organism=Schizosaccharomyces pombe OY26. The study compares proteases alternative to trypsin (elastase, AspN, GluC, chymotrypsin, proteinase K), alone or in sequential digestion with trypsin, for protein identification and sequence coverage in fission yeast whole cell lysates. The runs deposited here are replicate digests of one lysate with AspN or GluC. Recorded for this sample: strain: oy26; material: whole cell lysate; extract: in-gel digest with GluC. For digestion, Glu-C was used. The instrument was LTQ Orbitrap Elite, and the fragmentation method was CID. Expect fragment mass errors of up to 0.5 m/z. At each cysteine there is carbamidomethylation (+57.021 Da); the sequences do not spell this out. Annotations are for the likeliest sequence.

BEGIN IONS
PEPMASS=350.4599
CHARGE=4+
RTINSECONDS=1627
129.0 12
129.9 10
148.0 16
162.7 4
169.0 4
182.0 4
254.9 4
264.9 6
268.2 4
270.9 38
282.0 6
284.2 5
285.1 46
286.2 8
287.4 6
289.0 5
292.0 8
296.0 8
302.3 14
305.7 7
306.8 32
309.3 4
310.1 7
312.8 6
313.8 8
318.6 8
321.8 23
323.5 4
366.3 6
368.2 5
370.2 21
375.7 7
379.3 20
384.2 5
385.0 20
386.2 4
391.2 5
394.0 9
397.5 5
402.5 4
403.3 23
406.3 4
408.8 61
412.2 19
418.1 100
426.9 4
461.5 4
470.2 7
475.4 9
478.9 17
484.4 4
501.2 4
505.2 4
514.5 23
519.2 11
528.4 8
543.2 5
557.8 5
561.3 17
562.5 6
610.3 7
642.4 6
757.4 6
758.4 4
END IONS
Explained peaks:
148.0: y1+ +E
561.3: y5+
757.4: y7+ +PV
379.3: y7++
296.0: y8+++ +K
478.9: y9++ +A
514.5: y10++ +A
557.8: y11++ +S
285.1: b2+ +RK
385.0: b11+++
418.1: b12+++ +V
543.2: y5-H2O+
268.2: b2-NH3+
129.0: a1+
321.8: b6++ or y6-H2O++
370.2: b7++ or y7-H2O++
562.5: y5+ isotope
758.4: y7+ isotope
Best candidate: RKSAAKPVGRTVE
How sure: near certain, 99%
Other possibilities: none in contention
Formula: C59H107N21O18; Intensity explained: 46%; Backbone bonds with an ion: 8 of 12; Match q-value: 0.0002; Protein: Ribosome-associated protein oga1 (oga1, O42914); Location: 184-196; Species: Schizosaccharomyces pombe; Neutral mass: 1397.810 Da